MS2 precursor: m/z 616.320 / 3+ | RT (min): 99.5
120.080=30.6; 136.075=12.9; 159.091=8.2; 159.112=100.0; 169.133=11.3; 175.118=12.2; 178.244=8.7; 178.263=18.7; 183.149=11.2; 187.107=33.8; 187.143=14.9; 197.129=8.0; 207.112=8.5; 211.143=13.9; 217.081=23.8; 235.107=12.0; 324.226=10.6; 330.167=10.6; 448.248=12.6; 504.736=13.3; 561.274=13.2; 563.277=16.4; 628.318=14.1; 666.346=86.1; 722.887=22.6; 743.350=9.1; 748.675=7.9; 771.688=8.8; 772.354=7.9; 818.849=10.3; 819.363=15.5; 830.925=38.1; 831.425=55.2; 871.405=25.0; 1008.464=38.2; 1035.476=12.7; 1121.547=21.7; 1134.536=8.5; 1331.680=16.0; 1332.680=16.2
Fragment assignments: a2 159.112; y11++ 666.346; y14++ isotope 831.425; y8 1008.464; y14++ 830.925; b2 187.107; y7 871.405; internal SE 217.081; y12++ 722.887; y9 1121.547; y11 isotope 1332.680; y11 1331.680; y5 628.318; internal LP 211.143; y8++ 504.736; y9++ 561.274; y1 175.118; internal LP-CO 183.149; internal SEL 330.167; internal LPI 324.226; y6 743.350; immonium W 159.091
First choice: SVSELPILHQDWLN(-17.03)GR 0.70; alternatively another sequence or form 0.30
Observed mass: 1845.938 Da

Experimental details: The sample: organism: Saccharomyces cerevisiae. The protein sample was treated with trypsin for digestion. Fragmentation used: HCD.